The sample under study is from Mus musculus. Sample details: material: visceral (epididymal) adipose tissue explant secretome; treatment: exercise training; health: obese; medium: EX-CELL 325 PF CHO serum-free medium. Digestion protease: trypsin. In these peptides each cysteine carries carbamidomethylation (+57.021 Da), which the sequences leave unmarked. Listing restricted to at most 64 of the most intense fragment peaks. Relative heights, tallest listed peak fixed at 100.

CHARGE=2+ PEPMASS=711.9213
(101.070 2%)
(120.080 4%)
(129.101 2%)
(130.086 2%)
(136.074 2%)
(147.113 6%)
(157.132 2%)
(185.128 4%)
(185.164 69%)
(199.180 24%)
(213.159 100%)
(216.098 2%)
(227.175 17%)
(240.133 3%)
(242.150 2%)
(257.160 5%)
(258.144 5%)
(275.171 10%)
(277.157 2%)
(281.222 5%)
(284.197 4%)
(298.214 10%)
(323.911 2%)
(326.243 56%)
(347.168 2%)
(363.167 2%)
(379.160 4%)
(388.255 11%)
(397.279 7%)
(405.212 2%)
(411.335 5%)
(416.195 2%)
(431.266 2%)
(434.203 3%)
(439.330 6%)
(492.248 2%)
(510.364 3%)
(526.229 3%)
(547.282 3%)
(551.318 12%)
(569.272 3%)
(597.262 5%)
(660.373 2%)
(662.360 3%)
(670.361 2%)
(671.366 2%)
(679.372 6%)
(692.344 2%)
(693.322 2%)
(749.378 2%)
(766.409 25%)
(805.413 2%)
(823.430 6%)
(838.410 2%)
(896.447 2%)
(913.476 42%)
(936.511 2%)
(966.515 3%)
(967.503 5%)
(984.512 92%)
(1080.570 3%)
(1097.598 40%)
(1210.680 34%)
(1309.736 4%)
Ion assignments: 147.113 y1; 275.171 y2; 388.255 y3; 551.318 y4; 679.372 y5; 766.409 y6; 913.476 y7; 984.512 y8; 1097.598 y9; 1210.680 y10; 213.159 b2; 326.243 b3; 439.330 b4; 510.364 b5; 129.101 y1-H2O; 130.086 y1-NH3; 257.160 y2-H2O; 258.144 y2-NH3; 749.378 y6-NH3; 896.447 y7-NH3; 1080.570 y9-NH3; 185.164 a2; 411.335 a4; 157.132 int. IA-CO; 185.128 int. IA; 199.180 int. LI-CO; 216.098 int. SQ; 227.175 int. LI; 242.150 int. LQ; 298.214 int. LIA; 363.167 int. FSQ; 379.160 int. SQY; 397.279 int. VLIA; 405.212 int. QYL; 434.203 int. AFSQ; 492.248 int. SQYL; 526.229 int. FSQY; 101.070 imm(Q); 120.080 imm(F); 136.074 imm(Y)
Possible identities:
  LVLIAFSQYLQK, probability 0.99
Mods: none
Elemental formula: C69H111N15O17
Error: -0.1 ppm
Intensity explained: 90%
Cleavages seen: 10 of 11
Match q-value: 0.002
Source protein: Albumin (Alb, P07724)
Position in protein: 46-57
Cleavage: one end was not made by the enzyme
Stretches of unproven order: L1-V2